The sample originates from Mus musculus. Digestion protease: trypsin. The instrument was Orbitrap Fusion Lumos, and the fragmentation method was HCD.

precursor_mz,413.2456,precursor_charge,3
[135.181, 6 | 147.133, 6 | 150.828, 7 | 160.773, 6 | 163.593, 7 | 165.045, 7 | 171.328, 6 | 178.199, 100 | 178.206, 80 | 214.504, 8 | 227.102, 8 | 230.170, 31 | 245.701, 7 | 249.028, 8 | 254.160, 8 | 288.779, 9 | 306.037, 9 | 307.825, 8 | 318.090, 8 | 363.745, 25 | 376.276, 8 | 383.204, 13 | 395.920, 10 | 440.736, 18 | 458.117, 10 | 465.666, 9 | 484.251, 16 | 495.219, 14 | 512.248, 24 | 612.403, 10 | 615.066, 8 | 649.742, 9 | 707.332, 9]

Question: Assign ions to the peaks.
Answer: 230.170 -> intact tag, 254.160 -> b2, 363.745 -> y4 2+, 376.276 -> y1, 383.204 -> b3, 484.251 -> a4, 495.219 -> b4-NH3, 512.248 -> b4, 612.403 -> y3-NH3

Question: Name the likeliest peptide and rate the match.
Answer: RPEEPPRK[TMT6plex], 0.98